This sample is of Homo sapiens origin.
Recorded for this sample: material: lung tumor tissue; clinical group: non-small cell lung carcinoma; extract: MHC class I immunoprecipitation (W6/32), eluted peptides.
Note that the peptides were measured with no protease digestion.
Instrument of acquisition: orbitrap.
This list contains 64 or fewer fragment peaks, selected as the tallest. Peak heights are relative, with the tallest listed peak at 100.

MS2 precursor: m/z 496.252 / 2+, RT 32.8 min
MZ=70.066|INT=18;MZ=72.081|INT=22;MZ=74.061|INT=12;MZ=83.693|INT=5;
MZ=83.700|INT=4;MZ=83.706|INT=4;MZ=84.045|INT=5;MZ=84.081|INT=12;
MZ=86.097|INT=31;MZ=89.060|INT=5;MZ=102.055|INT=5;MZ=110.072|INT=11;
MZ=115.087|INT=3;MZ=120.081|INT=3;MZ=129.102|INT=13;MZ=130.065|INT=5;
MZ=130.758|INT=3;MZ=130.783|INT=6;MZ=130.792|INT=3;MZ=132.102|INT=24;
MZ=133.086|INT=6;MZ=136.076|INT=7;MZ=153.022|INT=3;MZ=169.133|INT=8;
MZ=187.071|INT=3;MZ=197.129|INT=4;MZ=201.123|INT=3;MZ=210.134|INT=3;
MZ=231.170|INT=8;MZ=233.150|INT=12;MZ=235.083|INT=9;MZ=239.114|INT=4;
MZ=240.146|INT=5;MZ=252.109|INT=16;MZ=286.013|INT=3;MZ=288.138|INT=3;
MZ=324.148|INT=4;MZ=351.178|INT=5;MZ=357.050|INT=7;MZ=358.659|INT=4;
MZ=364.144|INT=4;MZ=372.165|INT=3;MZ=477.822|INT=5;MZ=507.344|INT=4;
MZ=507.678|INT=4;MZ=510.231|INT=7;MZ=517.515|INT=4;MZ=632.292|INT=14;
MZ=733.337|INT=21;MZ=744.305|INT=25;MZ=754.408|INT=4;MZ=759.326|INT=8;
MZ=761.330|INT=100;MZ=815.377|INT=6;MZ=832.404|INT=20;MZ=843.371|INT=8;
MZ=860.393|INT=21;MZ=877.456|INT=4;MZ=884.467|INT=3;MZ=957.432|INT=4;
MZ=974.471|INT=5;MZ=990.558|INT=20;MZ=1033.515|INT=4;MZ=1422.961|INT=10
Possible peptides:
* NHVSHGEVL, 99%
PTMs: none; Molecular formula: C42H66N14O14; Calculated monoisotopic mass: 990.4883 Da; Source protein: Elongator complex protein 1 (ELP1, O95163); Neutral mass: 990.489 Da; Order not fixed by the main ion series: S4-H5
Explained peaks: immonium V at 72.081, immonium E-H2O at 84.045, immonium L/I at 86.097, immonium E at 102.055, immonium H at 110.072, y1 at 132.102, internal-GE at 187.071, y2 at 231.170, b2-NH3 at 235.083, b2 at 252.109, b5++ at 288.138, b3 at 351.178, b7-H2O++ at 372.165, b6 at 632.292, a7 at 733.337, b7-NH3 at 744.305, b7 at 761.330, b8-NH3 at 843.371, y8 at 877.456